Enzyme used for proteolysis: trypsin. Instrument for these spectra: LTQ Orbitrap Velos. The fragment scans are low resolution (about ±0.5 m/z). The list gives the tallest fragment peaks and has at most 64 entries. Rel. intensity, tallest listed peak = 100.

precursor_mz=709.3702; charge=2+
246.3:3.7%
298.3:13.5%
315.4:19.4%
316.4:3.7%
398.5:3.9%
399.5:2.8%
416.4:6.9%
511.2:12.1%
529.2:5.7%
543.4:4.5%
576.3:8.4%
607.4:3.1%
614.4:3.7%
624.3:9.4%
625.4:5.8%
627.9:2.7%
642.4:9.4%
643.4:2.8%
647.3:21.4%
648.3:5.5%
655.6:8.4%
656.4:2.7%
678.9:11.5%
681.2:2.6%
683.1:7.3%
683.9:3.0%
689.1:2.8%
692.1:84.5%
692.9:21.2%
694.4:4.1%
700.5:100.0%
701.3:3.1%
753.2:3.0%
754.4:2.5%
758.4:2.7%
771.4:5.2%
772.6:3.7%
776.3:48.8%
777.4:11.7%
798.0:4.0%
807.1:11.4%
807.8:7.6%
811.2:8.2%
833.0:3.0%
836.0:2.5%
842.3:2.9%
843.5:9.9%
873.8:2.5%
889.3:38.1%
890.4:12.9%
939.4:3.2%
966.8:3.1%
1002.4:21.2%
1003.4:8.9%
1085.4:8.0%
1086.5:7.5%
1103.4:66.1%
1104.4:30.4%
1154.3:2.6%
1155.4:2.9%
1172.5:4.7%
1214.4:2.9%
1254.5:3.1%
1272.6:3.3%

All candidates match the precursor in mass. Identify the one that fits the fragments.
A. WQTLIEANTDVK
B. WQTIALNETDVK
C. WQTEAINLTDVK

Option A.

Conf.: 0.99
Ions assigned: {"700.5": "parent-18^2", "1103.4": "y10", "776.3": "y7", "889.3": "y8", "1104.4": "y10 M+1", "647.3": "y6", "1002.4": "y9", "315.4": "y6-18^2 or b2", "298.3": "b2-17", "890.4": "y8 M+1", "511.2": "b4-18", "777.4": "y7 M+1", "642.4": "b5", "624.3": "b5-18", "1003.4": "y9 M+1", "576.3": "y5", "1085.4": "y10-18", "529.2": "b4", "648.3": "y6 M+1", "771.4": "b6", "1172.5": "b10", "614.4": "a5", "246.3": "y2", "939.4": "b8-17", "1254.5": "b11-17", "753.2": "b6-18", "842.3": "b7", "1155.4": "b10-17", "643.4": "b5 M+1", "758.4": "y7-18"}